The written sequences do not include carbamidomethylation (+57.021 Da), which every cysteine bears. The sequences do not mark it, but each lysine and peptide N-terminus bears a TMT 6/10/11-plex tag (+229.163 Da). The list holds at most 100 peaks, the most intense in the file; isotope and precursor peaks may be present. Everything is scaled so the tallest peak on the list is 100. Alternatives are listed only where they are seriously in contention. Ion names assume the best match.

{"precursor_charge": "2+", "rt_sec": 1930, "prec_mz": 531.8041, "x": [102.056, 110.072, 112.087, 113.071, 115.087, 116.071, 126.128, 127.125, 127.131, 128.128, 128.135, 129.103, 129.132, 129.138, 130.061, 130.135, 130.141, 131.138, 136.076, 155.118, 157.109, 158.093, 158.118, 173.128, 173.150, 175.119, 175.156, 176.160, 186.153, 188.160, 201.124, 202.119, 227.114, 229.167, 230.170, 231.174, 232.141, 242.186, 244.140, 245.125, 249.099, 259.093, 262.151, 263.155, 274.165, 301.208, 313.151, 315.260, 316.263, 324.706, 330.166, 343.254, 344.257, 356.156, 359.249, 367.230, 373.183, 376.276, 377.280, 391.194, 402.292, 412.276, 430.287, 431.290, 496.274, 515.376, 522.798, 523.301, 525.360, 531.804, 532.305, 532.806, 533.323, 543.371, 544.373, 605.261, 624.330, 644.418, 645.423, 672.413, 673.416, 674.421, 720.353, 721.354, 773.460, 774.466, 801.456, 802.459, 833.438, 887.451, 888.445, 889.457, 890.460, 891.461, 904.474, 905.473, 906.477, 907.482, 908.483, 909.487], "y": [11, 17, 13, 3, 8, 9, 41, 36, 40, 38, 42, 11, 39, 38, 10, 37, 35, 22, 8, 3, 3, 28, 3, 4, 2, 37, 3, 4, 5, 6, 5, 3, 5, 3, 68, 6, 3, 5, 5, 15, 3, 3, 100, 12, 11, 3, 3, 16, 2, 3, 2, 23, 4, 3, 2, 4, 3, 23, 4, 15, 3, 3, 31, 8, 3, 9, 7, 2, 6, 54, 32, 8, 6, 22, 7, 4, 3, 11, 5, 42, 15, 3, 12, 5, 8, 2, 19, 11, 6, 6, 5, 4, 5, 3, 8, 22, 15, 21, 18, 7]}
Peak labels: [(102.06, "E immonium"), (112.09, "R-NH3 immonium"), (126.13, "tag reporter"), (127.13, "tag reporter"), (127.13, "tag reporter"), (128.13, "tag reporter"), (128.14, "tag reporter"), (129.13, "tag reporter"), (129.14, "tag reporter"), (130.14, "tag reporter"), (130.14, "tag reporter"), (131.14, "tag reporter"), (157.11, "y1-H2O"), (158.09, "y1-NH3"), (173.13, "internal-SL-CO"), (175.12, "y1"), (201.12, "internal-SL"), (230.17, "tag ion"), (231.17, "tag ion iso1"), (244.14, "y2-H2O"), (245.13, "y2-NH3"), (259.09, "internal-EE"), (262.15, "y2"), (263.16, "y2 iso1"), (315.26, "a1"), (316.26, "a1 iso1"), (330.17, "internal-SLE"), (343.25, "b1"), (344.26, "b1 iso1"), (373.18, "y3-H2O"), (391.19, "y3"), (402.29, "a2"), (412.28, "b2-H2O"), (430.29, "b2"), (431.29, "b2 iso1"), (515.38, "a3"), (522.80, "prec-H2O^2+"), (523.30, "prec-H2O^2+ iso1"), (525.36, "b3-H2O"), (531.80, "prec^2+"), (532.31, "prec^2+ iso1"), (532.81, "prec^2+ iso2"), (543.37, "b3"), (544.37, "b3 iso1"), (644.42, "a4"), (645.42, "a4 iso1"), (672.41, "b4"), (673.42, "b4 iso1"), (674.42, "b4 iso2"), (720.35, "y6"), (721.35, "y6 iso1"), (773.46, "a5"), (774.47, "a5 iso1"), (801.46, "b5"), (802.46, "b5 iso1")]
Rank 1: LSLEESR [very strong, 99%]
Modifications: only the fixed ones
Mass error: +1.6 ppm
Share of listed intensity explained: 78%
Cleavages seen: 6 of 6
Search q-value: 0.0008
Measured neutral mass: 1061.594 Da

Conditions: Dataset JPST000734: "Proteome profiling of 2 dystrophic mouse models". Biological source: Mus musculus. Conditions of this sample: strain: C57BL/6 background; material: tibialis anterior muscle; health: mixed: healthy and Duchenne muscular dystrophy models; time: 16 weeks of age; multiplexed genotypes: wild type, mdx, mdx52 (3 mice each); fraction: IEF fraction 64. The protein sample was treated with trypsin for digestion. Data were collected with HCD fragmentation on Q Exactive.